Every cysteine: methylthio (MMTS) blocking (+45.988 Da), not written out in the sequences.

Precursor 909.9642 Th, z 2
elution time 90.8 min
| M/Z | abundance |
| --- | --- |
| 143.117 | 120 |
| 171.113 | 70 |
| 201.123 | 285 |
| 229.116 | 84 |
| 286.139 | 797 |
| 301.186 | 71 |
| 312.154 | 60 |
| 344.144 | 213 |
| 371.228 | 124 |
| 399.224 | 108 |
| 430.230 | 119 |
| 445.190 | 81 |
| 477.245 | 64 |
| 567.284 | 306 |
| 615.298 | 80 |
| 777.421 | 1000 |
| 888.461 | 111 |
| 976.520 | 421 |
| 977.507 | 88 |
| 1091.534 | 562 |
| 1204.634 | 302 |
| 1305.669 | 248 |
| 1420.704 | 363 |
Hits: {"AVDIDTIDAQPLHEGPK": 0.99}
Formula: C79H127N21O28
Calculated mass: 1817.9159 Da
Mass error: -1.2 ppm
Cleavages seen: 11 of 16
Species: Saccharomyces cerevisiae
Observed mass: 1817.914 Da
Stretches of unproven order: A1-V2, A9-Q10, P11-L12, G15-K17
Ion assignments: a2 (143.12), b2 (171.11), internal DI-CO (201.12), internal DI (229.12), b3 (286.14), y3 (301.19), internal DID (344.14), a4 (371.23), b4 (399.22), y4 (430.23), internal DIDT (445.19), internal PLHE (477.25), y5 (567.28), b6 (615.30), y7 (777.42), y8-NH3 (888.46), y9 (976.52), y10 (1091.53), y11 (1204.63), y12 (1305.67), y13 (1420.70)

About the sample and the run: The sample originates from Saccharomyces cerevisiae. Yeast grown in YPD to mid-log phase and lysed by cryogrinding with NEM. Lysate was native or urea-denatured, then pulled down with OtUBD or control resin and eluted with glycine pH 2.5. Proteins were MMTS-alkylated, trypsin-digested and analysed by LC-MS/MS on a Q Exactive. Sample conditions: material: whole cell lysate, affinity pulldown eluate; medium: YPD; time: mid-exponential phase. Digestion was done with trypsin. Measurements were performed with Q Exactive as the instrument.